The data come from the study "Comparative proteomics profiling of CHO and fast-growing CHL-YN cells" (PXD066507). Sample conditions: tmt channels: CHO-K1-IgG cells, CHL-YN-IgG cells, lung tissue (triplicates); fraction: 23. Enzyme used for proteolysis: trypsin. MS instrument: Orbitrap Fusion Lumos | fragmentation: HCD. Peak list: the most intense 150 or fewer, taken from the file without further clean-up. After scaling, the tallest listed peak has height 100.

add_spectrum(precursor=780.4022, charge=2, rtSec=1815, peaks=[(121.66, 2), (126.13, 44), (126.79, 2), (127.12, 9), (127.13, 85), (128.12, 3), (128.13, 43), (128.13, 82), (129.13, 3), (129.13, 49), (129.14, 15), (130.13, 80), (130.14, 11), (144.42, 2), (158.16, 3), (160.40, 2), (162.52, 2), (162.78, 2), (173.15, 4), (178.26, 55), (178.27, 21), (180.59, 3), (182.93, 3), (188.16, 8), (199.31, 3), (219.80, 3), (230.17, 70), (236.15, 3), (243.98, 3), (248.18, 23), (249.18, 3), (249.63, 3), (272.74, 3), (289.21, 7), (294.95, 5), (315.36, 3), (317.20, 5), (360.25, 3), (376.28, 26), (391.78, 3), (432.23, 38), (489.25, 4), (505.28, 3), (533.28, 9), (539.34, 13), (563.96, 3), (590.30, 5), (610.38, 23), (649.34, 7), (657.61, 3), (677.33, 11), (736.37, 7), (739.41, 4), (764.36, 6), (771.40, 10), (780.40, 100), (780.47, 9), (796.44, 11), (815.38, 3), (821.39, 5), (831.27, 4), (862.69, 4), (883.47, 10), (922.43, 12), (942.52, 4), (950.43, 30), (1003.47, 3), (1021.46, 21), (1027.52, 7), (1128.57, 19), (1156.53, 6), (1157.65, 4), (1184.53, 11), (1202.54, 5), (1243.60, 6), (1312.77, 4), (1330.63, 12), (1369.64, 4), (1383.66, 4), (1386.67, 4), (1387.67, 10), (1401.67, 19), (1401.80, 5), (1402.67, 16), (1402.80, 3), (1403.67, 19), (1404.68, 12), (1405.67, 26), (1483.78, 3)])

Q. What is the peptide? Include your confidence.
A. [+229.1629]-SDTGSSGEAYK[+229.1629] (0.99)

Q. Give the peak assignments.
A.
ion	m/z
tag reporter	126.13
tag reporter	127.12
tag reporter	127.13
tag reporter	128.12
tag reporter	128.13
tag reporter	128.13
tag reporter	129.13
tag reporter	129.13
tag reporter	129.14
tag reporter	130.13
tag reporter	130.14
tag ion	230.17
a1	289.21
b1	317.20
y1	376.28
b2	432.23
a3	505.28
b3	533.28
y2	539.34
b4	590.30
y3	610.38
a5	649.34
b5	677.33
a6	736.37
y4	739.41
b6	764.36
precursor-H2O++	771.40
precursor++	780.40
y5	796.44
b7	821.39
y6	883.47
a8	922.43
b8	950.43
b9	1021.46
y8	1027.52
y9	1128.57
a10	1156.53
b10	1184.53
y10	1243.60

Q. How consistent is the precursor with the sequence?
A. Error +1.1 ppm vs. calculated m/z 780.4013.

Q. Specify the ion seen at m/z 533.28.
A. The m/z 533.28 peak is b3, meaning the first 3 residues (SDT), charge 1+.

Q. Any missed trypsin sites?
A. None.